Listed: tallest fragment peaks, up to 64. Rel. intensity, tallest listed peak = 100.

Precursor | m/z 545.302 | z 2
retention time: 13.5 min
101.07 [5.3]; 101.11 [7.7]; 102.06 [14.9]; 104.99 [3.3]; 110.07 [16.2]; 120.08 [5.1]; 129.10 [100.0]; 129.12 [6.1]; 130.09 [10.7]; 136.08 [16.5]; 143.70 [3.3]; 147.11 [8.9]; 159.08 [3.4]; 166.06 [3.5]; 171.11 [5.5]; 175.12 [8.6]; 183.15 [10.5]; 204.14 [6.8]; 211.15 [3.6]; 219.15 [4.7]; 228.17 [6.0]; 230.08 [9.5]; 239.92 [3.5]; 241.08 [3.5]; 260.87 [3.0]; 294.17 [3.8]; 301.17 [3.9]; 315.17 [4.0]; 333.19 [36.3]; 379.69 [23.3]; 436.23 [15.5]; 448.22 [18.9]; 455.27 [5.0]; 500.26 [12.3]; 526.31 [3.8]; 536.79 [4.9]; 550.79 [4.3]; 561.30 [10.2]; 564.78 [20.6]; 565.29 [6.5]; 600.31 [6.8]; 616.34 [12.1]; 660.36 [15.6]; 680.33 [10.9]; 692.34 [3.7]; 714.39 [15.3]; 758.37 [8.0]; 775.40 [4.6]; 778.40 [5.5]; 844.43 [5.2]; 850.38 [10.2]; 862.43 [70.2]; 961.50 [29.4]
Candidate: KVSDVLN[Deamidated]ASR
Confidence: 0.99
Not ruled out: none close
Modifications: deamidation on N7
Calculated monoisotopic mass: 1088.5826 Da
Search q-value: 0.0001
Protein: ATP synthase subunit 4, mitochondrial (ATP4, P05626)
Protein's organism: Saccharomyces cerevisiae
Annotated peaks:
101.11,a1+
129.12,imm R
175.12,y1+
211.15,b2-NH3+
228.17,b2+
333.19,y3+
379.69,y7-NH3++
448.22,y4+
536.79,p-NH3++
561.30,y5+
758.37,y7-NH3+
775.40,y7+
862.43,y8+
961.50,y9+

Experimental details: Sample origin: Saccharomyces cerevisiae. Sample conditions: material: mitochondria; genotype: fmp40 deletion; method: Orbitrap Exploris 480, DDA positive mode. Digested with trypsin. The fragments were produced by HCD.